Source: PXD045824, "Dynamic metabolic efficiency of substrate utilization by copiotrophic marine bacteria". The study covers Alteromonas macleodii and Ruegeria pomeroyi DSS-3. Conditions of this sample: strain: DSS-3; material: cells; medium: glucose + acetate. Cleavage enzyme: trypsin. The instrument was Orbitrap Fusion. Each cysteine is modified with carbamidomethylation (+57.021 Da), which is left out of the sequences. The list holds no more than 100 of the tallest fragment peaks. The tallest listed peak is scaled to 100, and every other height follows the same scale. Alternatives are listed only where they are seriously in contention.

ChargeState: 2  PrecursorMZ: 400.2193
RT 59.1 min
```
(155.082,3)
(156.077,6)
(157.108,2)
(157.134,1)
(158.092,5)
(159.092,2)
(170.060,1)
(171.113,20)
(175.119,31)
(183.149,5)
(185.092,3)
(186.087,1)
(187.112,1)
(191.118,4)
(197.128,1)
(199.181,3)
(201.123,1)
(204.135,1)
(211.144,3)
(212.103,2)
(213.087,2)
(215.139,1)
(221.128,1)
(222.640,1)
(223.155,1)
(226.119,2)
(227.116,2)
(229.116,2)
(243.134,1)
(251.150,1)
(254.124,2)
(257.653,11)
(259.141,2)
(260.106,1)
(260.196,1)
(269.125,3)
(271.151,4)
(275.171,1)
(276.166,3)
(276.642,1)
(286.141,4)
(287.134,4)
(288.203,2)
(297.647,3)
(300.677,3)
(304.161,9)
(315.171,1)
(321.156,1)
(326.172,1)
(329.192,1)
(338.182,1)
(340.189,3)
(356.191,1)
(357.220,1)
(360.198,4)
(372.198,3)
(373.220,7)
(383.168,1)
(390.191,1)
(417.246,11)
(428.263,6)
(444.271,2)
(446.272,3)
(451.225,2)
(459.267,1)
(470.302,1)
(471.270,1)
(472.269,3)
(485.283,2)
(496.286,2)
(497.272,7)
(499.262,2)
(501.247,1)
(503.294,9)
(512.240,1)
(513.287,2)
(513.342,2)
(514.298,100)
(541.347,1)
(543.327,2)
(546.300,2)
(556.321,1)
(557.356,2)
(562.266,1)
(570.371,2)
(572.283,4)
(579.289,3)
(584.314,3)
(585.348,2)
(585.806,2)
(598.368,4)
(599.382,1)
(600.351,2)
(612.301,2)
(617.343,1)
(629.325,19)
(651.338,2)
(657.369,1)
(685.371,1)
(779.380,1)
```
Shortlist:
* GIDPLER | 99%
Molecular formula: C34H58N10O12
Intensity explained: 61%
Cleavages seen: 5 of 6
Observed mass: 798.424 Da
Marked peaks:
157.108	y1-H2O
158.092	y1-NH3
171.113	b2
175.119	y1
183.149	int. PL-CO
185.092	int. DP-CO
201.123	int. ID-CO
211.144	int. PL
213.087	int. DP
215.139	int. LE-CO
229.116	int. ID
243.134	int. LE
257.653	y4^2
286.141	b3
287.134	y2-NH3
304.161	y2
326.172	int. IDP
340.189	int. PLE
417.246	y3
496.286	y4-H2O
497.272	y4-NH3
514.298	y4
612.301	y5-NH3
629.325	y5
Likely interfering peptide: RLSALGPGGLTR/3 at m/z 399.91, with y2 276.166, b4 428.263, y4 446.272, y5 503.294, b5 541.347, b6 598.368, y6 600.351, y7 657.369